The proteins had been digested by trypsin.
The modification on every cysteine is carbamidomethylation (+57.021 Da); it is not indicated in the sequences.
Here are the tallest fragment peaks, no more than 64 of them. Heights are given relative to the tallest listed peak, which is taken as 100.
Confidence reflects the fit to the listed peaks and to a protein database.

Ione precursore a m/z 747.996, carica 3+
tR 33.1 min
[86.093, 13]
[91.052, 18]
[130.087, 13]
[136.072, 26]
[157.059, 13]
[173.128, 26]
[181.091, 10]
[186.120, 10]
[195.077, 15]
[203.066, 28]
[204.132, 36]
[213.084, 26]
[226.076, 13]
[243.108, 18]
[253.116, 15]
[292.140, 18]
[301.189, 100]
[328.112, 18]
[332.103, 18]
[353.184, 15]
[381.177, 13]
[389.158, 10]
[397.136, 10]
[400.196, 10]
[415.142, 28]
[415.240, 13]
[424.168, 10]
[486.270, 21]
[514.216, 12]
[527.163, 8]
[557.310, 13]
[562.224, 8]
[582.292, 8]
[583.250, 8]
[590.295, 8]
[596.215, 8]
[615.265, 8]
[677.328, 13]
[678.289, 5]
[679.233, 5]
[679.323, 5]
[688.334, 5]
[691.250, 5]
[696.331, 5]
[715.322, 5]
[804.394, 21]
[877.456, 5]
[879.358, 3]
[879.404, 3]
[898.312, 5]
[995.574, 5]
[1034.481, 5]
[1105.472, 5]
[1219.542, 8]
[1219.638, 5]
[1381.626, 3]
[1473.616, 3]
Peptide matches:
1) SDETVSLYQNADDCSAANPGK	0.99
Monoisotopic mass: 2240.9492 Da | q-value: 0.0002 | Measured neutral mass: 2240.966 Da | Stretches of unproven order: S1-D2, T4-Q9, A11-D13, C14-S15, G20-K21
Annotated peaks:
86.09  Imm-L/I
130.09  y1-NH3
203.07  b2
204.13  y2
243.11  internal QN
301.19  y3
332.10  b3
415.14  b4-H2O
415.24  y4
486.27  y5
514.22  b5-H2O
557.31  y6
804.39  y8
1105.47  y11
1219.54  y12